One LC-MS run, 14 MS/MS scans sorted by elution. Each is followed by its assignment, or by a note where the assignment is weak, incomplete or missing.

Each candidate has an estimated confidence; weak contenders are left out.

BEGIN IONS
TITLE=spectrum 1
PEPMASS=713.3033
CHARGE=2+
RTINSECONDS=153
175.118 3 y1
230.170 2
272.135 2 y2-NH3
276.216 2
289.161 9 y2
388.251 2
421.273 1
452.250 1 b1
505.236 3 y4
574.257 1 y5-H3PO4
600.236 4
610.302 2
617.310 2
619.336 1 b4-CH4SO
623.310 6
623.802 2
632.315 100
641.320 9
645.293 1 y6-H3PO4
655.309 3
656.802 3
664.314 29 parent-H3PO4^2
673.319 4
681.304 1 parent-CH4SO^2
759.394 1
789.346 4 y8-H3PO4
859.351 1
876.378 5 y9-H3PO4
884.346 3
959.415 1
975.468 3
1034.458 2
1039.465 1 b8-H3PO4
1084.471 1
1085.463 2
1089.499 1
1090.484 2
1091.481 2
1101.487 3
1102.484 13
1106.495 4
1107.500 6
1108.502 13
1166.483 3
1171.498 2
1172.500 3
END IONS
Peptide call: [TMTpro]-M[Oxidation]SGSAS[Phospho]SENR (fairly confident); else [TMTpro]-M[Oxidation]SGS[Phospho]ASSENR (doubtful)
Localization is not certain.
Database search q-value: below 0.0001; Taxon: Homo sapiens; Observed mass: 1424.592 Da

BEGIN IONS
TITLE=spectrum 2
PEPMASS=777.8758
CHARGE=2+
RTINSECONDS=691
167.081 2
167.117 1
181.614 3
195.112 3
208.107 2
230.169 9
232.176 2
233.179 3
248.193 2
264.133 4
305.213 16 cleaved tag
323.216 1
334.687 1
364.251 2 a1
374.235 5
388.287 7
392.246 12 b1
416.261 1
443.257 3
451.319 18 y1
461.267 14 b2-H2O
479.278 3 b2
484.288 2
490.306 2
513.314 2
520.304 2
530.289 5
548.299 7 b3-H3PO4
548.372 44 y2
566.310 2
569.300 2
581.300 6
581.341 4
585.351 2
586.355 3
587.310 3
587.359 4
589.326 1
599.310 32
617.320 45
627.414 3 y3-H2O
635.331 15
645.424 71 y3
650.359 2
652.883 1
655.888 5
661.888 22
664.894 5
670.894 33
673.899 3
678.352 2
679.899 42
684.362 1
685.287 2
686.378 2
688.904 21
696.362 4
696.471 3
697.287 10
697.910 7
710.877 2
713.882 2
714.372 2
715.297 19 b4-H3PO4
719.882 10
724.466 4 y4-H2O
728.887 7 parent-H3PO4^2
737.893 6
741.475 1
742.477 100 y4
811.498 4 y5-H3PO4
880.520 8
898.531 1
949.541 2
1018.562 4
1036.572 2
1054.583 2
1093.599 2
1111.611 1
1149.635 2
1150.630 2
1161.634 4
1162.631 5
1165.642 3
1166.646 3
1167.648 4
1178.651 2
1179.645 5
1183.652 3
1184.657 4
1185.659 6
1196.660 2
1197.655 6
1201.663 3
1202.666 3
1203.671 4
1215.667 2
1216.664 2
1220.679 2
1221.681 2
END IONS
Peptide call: [TMTpro]-SSS[Phospho]S[Phospho]PPPK[TMTpro] (tentative); else [TMTpro]-SS[Phospho]SS[Phospho]PPPK[TMTpro] (doubtful)
Localization is not certain.
Taxon: Homo sapiens; Observed mass: 1553.737 Da

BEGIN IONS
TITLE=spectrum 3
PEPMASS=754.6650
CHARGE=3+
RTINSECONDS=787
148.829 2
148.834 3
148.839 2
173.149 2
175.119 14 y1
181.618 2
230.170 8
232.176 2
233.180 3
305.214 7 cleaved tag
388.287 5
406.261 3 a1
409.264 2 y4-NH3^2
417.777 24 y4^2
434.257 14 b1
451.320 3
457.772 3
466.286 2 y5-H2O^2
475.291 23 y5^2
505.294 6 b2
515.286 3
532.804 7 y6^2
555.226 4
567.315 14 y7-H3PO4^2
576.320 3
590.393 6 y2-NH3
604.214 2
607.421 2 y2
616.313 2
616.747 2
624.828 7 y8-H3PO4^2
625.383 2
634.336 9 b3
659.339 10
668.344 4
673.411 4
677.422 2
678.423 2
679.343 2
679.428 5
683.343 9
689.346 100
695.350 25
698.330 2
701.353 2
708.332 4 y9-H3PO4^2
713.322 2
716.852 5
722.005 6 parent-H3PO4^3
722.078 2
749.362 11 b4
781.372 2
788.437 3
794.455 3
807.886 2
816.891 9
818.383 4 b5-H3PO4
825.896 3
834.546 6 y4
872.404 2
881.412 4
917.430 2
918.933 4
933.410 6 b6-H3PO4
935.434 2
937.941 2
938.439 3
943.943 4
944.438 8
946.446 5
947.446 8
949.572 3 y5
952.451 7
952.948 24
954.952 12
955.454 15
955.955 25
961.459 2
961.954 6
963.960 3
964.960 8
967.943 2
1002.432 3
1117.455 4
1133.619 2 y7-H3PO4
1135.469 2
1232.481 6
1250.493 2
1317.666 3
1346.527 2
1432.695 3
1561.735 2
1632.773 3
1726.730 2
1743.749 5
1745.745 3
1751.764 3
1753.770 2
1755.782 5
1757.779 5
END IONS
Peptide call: [TMTpro]-EAEDS[Phospho]DS[Phospho]DDNIK[TMTpro]R (confident)
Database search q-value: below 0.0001; Taxon: Homo sapiens; Observed mass: 2260.973 Da

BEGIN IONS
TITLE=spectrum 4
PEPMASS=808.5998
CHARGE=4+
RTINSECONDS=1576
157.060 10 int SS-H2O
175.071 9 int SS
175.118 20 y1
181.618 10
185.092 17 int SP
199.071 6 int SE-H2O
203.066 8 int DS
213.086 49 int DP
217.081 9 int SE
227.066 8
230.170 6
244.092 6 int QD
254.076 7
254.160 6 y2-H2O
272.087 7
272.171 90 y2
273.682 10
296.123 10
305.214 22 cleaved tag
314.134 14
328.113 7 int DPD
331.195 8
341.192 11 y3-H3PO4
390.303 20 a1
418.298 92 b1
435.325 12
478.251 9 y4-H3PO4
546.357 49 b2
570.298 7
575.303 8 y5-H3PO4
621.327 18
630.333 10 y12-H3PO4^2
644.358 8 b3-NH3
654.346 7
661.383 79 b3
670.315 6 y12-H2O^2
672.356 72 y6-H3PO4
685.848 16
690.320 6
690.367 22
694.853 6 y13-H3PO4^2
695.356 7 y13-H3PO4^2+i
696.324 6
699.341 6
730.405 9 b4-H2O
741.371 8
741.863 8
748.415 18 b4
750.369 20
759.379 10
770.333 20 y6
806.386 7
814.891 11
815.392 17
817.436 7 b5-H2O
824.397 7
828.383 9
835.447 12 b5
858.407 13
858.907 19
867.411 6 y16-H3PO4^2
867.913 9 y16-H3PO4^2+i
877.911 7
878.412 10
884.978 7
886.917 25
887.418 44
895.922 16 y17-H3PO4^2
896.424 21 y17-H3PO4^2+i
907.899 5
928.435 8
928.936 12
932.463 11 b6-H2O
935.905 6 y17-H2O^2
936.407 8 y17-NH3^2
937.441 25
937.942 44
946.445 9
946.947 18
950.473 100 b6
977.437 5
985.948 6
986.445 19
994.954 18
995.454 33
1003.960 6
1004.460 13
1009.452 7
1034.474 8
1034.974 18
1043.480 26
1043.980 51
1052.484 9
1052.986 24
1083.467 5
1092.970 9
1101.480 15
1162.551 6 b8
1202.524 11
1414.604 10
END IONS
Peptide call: [TMTpro]-LQDSSDPDT[Phospho]GSEEEGSSRLSPPHS[Phospho]PR (leaning); else [TMTpro]-LQDSSDPDTGS[Phospho]EEEGSSRLSPPHS[Phospho]PR (doubtful); else [TMTpro]-LQDSSDPDTGSEEEGSSRLS[Phospho]PPHS[Phospho]PR (doubtful)
Localization is not certain.
Taxon: Homo sapiens; Observed mass: 3230.370 Da

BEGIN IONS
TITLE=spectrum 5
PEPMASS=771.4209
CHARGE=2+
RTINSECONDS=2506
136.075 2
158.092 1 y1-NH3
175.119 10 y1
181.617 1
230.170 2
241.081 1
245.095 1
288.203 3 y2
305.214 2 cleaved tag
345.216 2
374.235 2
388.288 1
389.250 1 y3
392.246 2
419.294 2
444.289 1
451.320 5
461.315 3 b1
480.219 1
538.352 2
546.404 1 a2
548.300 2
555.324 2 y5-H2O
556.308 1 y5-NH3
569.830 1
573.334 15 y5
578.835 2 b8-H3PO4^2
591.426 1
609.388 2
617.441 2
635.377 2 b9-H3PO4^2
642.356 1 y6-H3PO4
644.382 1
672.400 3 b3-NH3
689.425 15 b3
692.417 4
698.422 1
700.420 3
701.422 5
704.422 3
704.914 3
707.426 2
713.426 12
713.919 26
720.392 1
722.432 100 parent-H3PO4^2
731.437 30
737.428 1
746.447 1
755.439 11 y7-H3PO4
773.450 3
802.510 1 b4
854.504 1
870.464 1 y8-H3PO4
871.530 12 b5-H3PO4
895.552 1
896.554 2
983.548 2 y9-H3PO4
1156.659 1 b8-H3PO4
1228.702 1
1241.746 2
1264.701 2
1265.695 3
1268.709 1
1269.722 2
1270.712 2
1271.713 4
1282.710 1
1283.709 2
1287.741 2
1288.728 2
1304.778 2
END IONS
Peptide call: [TMTpro]-RIDIS[Phospho]PSTLR (confident)
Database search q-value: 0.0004; Taxon: Homo sapiens; Observed mass: 1540.827 Da

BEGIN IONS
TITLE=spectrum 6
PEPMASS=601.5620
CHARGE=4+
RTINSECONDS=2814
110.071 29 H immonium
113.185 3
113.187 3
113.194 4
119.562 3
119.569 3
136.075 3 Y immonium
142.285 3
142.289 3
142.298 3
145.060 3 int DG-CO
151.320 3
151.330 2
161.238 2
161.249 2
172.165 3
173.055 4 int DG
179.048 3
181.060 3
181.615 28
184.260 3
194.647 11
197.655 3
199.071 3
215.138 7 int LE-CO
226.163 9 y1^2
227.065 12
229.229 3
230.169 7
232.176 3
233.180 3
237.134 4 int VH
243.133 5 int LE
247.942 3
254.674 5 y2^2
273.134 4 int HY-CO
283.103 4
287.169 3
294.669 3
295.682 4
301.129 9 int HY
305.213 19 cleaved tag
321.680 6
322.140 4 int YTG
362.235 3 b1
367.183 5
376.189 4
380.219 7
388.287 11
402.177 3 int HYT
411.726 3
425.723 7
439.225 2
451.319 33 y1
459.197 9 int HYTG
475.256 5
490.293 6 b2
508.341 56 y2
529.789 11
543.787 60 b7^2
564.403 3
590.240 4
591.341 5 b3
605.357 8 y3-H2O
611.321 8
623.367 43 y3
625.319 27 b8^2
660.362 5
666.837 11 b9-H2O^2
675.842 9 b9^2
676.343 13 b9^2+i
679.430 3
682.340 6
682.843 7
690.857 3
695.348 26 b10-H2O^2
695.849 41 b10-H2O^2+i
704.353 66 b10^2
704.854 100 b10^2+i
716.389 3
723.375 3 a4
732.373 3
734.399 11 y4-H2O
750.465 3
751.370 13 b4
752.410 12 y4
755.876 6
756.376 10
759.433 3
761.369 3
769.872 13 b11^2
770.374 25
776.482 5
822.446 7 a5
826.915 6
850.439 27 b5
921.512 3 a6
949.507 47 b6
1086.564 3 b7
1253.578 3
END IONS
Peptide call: [TMTpro]-GQTC[Carbamidomethyl]VVHYTGMLEDGK[TMTpro] (confident)
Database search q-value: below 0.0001; Taxon: Homo sapiens; Observed mass: 2402.219 Da

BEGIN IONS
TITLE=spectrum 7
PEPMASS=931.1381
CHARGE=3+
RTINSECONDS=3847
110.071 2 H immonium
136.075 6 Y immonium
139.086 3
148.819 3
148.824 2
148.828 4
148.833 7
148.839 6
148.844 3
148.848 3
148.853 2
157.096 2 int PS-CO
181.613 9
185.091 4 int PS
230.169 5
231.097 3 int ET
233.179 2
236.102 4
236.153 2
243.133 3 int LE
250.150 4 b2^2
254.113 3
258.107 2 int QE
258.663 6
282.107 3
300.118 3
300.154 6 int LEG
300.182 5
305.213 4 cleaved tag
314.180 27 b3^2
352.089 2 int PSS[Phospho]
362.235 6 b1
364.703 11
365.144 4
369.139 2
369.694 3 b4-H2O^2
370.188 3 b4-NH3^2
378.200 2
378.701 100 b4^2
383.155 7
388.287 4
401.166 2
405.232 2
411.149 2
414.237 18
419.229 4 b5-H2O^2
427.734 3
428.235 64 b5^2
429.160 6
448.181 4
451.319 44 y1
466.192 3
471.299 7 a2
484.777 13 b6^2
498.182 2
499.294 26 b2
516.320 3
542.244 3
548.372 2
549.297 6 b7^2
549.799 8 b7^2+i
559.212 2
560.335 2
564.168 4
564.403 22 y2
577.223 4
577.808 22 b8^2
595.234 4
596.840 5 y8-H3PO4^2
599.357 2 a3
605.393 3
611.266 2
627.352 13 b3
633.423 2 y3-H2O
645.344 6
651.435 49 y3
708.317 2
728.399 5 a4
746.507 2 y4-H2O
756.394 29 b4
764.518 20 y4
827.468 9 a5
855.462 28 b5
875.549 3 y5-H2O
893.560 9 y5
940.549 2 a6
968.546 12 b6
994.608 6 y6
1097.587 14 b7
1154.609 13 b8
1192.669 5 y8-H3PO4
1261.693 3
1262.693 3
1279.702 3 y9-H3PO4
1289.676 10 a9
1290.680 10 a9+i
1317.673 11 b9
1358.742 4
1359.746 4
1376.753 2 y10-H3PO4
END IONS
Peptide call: [TMTpro]-GHQEVLEGYPSS[Phospho]ETELSLK[TMTpro] (leaning); else [TMTpro]-GHQEVLEGYPS[Phospho]SETELSLK[TMTpro] (doubtful)
Localization is not certain.
Taxon: Homo sapiens; Observed mass: 2790.392 Da

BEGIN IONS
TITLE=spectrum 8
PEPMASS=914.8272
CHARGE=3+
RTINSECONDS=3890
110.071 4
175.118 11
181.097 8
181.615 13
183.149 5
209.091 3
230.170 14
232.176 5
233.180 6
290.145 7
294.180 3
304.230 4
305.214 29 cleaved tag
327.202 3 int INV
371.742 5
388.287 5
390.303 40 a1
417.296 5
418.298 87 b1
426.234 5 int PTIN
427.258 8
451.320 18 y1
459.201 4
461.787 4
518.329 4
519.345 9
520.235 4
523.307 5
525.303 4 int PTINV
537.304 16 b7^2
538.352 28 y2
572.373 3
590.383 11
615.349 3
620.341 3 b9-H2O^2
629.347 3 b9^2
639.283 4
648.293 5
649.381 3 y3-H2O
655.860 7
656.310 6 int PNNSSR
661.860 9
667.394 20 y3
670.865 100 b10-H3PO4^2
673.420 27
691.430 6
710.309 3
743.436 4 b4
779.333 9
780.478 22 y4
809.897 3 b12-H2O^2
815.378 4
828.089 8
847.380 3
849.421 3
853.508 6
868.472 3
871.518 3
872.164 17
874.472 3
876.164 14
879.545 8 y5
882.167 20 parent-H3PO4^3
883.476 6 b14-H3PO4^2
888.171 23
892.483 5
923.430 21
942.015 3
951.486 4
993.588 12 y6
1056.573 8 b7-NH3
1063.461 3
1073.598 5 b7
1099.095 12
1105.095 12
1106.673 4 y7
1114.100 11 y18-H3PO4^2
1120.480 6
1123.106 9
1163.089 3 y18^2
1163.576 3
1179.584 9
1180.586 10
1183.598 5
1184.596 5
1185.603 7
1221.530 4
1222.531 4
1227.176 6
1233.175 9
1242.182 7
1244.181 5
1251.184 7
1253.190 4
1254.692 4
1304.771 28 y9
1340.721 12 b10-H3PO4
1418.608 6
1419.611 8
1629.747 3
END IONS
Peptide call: [TMTpro]-LPNNSSRPST[Phospho]PTINVLESK[TMTpro] (fairly confident); else [TMTpro]-LPNNSSRPS[Phospho]TPTINVLESK[TMTpro] (doubtful)
Localization is not certain.
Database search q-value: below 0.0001; Taxon: Homo sapiens; Observed mass: 2741.460 Da

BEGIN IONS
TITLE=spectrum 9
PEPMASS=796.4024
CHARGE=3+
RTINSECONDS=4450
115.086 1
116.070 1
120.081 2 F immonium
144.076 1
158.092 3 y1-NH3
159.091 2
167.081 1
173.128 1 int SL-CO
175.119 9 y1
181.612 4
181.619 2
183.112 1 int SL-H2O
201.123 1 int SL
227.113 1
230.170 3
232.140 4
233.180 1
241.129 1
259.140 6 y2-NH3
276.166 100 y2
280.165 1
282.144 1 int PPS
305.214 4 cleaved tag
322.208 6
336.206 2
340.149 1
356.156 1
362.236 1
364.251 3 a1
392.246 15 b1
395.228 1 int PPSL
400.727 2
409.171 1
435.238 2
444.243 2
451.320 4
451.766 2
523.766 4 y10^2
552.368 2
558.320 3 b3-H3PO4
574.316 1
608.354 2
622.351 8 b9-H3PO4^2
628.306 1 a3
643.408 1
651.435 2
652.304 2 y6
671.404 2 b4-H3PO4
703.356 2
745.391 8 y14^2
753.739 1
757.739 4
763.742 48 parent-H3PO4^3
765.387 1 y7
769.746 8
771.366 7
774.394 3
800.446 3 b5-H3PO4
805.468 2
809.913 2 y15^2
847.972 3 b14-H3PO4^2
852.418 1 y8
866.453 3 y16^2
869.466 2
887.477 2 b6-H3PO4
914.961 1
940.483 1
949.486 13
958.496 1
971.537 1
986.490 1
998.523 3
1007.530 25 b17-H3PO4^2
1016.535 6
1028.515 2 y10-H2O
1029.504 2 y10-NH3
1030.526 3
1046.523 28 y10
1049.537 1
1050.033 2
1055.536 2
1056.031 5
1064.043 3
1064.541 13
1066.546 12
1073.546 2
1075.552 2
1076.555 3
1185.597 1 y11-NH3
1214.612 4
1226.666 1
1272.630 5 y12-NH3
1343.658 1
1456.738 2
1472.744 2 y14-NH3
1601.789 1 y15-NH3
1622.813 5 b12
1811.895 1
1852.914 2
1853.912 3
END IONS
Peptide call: [TMTpro]-SPS[Phospho]LESLSRPPSLGFGDTR (leaning); else [TMTpro]-S[Phospho]PSLESLSRPPSLGFGDTR (doubtful)
Localization is not certain.
Taxon: Homo sapiens; Observed mass: 2386.185 Da

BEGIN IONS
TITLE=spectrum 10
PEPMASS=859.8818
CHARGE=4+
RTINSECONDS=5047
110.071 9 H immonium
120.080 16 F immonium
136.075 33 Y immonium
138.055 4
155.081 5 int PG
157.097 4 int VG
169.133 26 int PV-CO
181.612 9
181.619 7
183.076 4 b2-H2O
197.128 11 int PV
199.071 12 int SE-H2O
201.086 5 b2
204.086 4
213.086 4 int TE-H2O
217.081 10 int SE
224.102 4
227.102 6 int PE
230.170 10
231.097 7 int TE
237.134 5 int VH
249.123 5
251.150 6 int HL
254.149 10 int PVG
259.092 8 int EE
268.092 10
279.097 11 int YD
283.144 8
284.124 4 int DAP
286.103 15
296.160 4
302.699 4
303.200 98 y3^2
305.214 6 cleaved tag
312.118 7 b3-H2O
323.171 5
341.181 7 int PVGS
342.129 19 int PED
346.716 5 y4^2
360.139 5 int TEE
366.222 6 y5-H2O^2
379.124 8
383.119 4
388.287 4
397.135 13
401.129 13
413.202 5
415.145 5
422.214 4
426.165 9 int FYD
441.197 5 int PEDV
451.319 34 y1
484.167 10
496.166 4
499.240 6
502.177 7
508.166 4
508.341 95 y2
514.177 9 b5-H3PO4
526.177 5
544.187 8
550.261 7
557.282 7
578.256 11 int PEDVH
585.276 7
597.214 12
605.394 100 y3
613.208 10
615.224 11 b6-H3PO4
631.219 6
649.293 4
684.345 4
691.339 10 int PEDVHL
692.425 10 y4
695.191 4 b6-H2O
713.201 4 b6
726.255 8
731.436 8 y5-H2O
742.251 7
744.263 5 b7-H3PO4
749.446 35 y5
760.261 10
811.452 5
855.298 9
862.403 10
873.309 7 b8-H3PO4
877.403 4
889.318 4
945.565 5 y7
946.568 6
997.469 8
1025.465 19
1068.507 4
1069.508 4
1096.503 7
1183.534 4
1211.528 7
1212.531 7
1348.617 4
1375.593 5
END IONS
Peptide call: [Acetyl]-ASES[Phospho]DTEEFYDAPEDVHLGGGYPVGSPGK[TMTpro] (leaning); else [Acetyl]-AS[Phospho]ESDTEEFYDAPEDVHLGGGYPVGSPGK[TMTpro] (doubtful); else [Acetyl]-ASESDT[Phospho]EEFYDAPEDVHLGGGYPVGSPGK[TMTpro] (doubtful)
Localization is not certain.
Taxon: Homo sapiens; Observed mass: 3435.498 Da

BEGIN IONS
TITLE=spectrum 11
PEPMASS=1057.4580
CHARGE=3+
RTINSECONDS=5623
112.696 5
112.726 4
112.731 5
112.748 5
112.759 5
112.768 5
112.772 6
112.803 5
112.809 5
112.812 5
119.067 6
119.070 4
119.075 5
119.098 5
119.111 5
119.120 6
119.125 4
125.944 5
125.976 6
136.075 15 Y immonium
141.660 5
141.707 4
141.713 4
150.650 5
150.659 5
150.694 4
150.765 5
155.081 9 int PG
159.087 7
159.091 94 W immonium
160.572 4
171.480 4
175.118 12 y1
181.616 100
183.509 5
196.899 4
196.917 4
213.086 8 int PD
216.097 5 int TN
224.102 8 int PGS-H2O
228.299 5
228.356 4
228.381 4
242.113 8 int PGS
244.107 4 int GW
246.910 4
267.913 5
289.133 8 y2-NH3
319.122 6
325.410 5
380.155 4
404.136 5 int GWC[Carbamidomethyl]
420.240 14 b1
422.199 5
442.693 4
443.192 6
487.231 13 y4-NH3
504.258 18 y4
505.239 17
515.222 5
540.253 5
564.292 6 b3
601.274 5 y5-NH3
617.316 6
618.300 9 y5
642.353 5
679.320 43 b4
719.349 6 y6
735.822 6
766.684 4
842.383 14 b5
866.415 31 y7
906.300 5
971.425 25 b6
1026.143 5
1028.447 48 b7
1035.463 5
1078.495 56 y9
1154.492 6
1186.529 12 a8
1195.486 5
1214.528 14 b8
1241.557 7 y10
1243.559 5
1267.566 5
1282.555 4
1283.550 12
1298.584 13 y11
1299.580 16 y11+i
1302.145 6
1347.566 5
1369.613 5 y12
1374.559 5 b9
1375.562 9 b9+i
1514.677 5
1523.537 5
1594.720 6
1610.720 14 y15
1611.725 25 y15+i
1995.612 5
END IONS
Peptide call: [TMTpro]-DGSDYEGWC[Carbamidomethyl]WPGSAGYPDFTNPTMR (confident)
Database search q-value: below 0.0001; Taxon: Homo sapiens; Observed mass: 3169.352 Da

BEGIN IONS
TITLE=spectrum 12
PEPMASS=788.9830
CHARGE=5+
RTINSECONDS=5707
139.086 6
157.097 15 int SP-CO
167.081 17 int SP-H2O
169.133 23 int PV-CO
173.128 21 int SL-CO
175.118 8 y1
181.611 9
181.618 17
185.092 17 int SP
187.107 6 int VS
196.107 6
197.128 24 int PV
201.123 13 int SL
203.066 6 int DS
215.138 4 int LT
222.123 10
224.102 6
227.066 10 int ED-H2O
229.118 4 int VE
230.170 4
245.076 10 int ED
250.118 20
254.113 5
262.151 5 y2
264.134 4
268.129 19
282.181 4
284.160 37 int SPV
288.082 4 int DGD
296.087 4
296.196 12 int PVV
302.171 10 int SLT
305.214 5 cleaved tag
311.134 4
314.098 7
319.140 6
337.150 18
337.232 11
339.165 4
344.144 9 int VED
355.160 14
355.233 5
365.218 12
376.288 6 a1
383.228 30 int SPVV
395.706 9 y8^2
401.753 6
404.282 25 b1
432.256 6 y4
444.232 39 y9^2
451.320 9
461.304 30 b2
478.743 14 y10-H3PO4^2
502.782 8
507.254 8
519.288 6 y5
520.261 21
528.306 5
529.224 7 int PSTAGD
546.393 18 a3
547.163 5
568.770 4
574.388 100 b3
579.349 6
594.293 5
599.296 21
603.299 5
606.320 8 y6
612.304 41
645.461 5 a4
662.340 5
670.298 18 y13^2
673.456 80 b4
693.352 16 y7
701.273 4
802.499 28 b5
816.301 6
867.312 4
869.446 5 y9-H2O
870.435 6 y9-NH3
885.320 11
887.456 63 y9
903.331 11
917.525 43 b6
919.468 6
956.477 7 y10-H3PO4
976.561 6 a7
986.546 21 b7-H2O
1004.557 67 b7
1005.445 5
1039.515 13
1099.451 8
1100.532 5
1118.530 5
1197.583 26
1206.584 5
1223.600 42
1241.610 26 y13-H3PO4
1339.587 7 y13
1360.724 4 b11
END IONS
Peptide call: [TMTpro]-VGLVEDSPSTAGDGDDSPVVSLTVPSTS[Phospho]PPSSSGLSR (confident)
Taxon: Homo sapiens; Observed mass: 3939.879 Da

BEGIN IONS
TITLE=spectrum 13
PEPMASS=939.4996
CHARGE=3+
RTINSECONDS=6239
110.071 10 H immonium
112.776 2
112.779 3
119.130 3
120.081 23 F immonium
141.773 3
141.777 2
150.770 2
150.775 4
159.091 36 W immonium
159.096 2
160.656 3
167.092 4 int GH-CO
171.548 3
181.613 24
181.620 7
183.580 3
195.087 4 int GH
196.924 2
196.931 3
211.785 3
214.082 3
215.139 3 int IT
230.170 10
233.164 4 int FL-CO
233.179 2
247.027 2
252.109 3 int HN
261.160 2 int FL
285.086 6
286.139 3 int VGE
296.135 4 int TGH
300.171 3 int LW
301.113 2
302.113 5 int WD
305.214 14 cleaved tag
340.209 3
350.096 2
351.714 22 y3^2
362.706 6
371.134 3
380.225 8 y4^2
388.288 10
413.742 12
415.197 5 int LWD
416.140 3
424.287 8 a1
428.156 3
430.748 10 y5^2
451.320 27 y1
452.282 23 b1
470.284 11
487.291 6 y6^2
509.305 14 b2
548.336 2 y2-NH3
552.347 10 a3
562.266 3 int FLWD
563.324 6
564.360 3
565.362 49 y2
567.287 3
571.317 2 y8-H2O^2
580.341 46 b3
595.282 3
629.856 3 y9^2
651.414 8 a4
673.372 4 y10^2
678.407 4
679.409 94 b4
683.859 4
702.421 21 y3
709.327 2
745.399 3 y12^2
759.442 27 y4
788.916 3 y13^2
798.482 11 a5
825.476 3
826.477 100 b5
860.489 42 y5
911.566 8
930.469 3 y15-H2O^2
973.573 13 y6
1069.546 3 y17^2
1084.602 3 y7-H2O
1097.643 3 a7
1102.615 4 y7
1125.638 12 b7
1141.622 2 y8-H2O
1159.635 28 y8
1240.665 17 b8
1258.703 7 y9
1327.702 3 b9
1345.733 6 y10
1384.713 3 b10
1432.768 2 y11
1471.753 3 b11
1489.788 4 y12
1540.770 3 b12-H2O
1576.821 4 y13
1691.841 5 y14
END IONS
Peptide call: [TMTpro]-FGAVFLWDSGSSVGEITGHNK[TMTpro] (confident)
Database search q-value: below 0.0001; Taxon: Homo sapiens; Observed mass: 2815.477 Da

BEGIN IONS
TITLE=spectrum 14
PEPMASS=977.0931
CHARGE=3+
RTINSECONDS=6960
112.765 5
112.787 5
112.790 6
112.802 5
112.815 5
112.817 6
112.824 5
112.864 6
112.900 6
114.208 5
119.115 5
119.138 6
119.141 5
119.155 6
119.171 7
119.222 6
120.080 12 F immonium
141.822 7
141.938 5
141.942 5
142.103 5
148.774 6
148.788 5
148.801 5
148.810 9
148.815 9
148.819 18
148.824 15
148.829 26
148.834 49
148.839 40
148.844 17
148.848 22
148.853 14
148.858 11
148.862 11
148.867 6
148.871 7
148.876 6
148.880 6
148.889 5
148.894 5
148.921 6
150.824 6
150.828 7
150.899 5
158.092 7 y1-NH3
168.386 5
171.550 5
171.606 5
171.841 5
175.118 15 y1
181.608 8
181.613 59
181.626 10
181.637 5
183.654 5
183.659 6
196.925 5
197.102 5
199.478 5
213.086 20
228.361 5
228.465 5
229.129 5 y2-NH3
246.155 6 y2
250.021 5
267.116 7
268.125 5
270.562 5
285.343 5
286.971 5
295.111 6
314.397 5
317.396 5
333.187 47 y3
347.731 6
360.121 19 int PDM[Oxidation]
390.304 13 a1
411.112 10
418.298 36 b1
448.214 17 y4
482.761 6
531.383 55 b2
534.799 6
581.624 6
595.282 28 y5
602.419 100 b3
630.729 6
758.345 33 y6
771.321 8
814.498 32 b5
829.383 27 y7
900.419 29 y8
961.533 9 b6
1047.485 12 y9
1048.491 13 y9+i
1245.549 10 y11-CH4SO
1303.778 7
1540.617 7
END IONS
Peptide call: [TMTpro]-LLAPDM[Oxidation]FTES[Phospho]DDM[Oxidation]FAAYFDSAR (tentative); else [TMTpro]-LLAPDM[Oxidation]FT[Phospho]ESDDM[Oxidation]FAAYFDSAR (tentative)
Localization is not certain.
Taxon: Homo sapiens; Observed mass: 2928.257 Da

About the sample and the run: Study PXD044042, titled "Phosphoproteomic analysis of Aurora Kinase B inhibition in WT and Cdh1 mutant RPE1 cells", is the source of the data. Origin (species): Homo sapiens. Cleaved with trypsin. Spectra were recorded on Orbitrap Eclipse using HCD fragmentation.